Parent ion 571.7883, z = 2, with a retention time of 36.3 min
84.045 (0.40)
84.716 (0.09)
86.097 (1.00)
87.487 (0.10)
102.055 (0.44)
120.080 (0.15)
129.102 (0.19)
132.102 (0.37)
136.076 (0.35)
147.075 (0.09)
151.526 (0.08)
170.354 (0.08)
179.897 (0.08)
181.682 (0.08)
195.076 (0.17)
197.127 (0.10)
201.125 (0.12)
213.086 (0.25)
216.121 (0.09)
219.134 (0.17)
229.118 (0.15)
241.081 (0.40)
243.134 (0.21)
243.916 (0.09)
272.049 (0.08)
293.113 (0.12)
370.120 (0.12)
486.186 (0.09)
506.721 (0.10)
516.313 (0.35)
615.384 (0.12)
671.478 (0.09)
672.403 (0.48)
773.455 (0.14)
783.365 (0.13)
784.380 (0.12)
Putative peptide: [Gln->pyro-Glu]-QEETGVRVEL
Confidence in the match: very strong
PTMs: cyclisation to pyroglutamate on the N-terminus
Formula: C48H79N13O19
Theoretical neutral mass: 1141.5615 Da
Precursor error: +0.5 ppm
Matched intensity: 65%
Cleavages seen: 7 of 9
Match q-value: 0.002
Protein's organism: Homo sapiens
Precursor neutral mass: 1141.562 Da
Order taken from the database: Q1-E2, V8-E9
Annotation:
132.102,y1+
516.313,y4+
615.384,y5+
672.403,y6+
773.455,y7+
241.081,b2+
370.120,b3+
783.365,b7+
243.134,y2-H2O+
84.045,a1+
213.086,a2+
201.125,internal VE-CO
229.118,internal VE
86.097,imm. L/I
102.055,imm. E

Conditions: The sample analysed here came from Homo sapiens. Immunopeptidomes of renal cell carcinoma tumours from 13 patients were profiled to find tumour-specific HLA class I ligands and neoantigens. Patient exome sequencing gave personalised protein databases. Peptides were identified by database search and de novo sequencing, and each tumour's peptides were fractionated and run as a fraction series. Experimental condition: material: kidney tumour tissue; clinical group: renal cell carcinoma; extract: HLA class I immunopeptides (W6/32 immunoprecipitation); fraction: 3. Digestion protocol: none (no protease). The peptides were measured on Q Exactive HF.